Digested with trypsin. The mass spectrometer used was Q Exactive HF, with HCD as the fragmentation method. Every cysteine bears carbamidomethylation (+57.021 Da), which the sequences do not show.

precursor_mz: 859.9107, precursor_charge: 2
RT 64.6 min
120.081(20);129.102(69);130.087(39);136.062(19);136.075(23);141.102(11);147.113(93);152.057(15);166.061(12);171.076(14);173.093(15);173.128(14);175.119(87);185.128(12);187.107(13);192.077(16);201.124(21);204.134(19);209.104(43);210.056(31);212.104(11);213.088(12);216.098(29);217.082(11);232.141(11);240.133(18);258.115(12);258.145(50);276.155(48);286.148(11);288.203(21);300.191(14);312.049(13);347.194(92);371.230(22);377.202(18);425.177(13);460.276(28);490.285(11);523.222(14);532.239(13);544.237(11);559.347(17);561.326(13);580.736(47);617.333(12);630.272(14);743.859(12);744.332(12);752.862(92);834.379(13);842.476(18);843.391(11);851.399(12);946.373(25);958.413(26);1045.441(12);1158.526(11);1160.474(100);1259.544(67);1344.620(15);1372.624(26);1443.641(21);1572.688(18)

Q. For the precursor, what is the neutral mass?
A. M = (m/z − 1.00728) × 2 = 1717.807 Da.

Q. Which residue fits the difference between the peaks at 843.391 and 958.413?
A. The step is 115.022; aspartate (D) has residue mass 115.027 and matches it.

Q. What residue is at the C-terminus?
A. K, lysine.

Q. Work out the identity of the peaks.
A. y1-H2O = 129.102 | y1-NH3 = 130.087 | y1 = 147.113 | internal-IA = 185.128 | a2 = 187.107 | y2-H2O = 258.145 | y2 = 276.155 | y3 = 347.194 | y4 = 460.276 | b9^2+ = 523.222 | y5 = 559.347 | b10^2+ = 580.736 | b11^2+ = 630.272 | y13-H2O^2+ = 743.859 | y13-NH3^2+ = 744.332 | y13^2+ = 752.862 | b7 = 843.391 | precursor-NH3^2+ = 851.399 | b8 = 958.413 | b9 = 1045.441 | b10 = 1160.474 | b11 = 1259.544 | a12 = 1344.620 | b12 = 1372.624 | b13 = 1443.641 | b14 = 1572.688

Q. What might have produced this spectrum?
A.
  VDERDVEDSDVIAEK - firm

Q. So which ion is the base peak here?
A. The peak at m/z 1160.474 is assigned to b10, which represents the first 10 residues (VDERDVEDSD), charge 1+.

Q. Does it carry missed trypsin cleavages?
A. Missed cleavages: 1; C-terminal to R4.